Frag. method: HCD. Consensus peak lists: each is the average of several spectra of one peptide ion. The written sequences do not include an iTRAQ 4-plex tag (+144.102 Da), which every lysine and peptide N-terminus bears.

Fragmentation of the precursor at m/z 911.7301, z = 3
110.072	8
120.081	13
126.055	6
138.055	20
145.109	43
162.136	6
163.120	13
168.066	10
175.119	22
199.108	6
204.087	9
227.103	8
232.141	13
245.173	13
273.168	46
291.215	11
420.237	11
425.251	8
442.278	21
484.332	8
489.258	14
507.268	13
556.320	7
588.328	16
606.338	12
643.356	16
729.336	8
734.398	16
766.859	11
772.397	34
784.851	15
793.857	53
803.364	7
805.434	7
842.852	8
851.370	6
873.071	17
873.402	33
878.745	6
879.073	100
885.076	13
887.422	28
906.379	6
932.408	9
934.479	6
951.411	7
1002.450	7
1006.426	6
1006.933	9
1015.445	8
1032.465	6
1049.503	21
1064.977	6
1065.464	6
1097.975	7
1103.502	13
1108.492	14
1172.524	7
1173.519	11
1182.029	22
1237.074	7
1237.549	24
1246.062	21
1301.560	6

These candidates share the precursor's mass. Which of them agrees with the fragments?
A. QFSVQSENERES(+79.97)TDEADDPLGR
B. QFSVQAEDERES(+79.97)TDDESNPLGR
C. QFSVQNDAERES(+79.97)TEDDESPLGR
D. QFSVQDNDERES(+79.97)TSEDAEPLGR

B
Matched b and y ions by option: 8 for A, 18 for B, 8 for C and 8 for D.

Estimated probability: 98%
Assigned peaks: {"parent-H3PO4+++": 879.073, "y14-H3PO4++": 793.857, "b1": 273.168, "cleaved tag": 145.109, "y7": 772.397, "y8": 887.422, "y1": 175.119, "y21-H3PO4++": 1182.029, "y4": 442.278, "b8": 1049.503, "b4-H2O": 588.328, "y6": 643.356, "b5": 734.398, "y20-H3PO4++": 1108.492, "b3-H2O": 489.258, "a1": 245.173, "b3": 507.268, "y10": 1103.502, "y2": 232.141, "imm. F": 120.081, "b4": 606.338, "b2": 420.237, "b12-H3PO4++": 766.859, "b15-H3PO4++": 932.408, "y14++": 842.852, "y18-H3PO4++": 1015.445, "y13-H3PO4++": 729.336, "y4-NH3": 425.251, "y17-H3PO4++": 951.411, "b6": 805.434, "y9": 1002.450, "y11-H3PO4": 1172.524, "y5": 556.320, "y15-H3PO4++": 851.370, "y19-H3PO4++": 1064.977, "b7": 934.479, "y19-H3PO4++ M+1": 1065.464, "y12-H3PO4": 1301.560}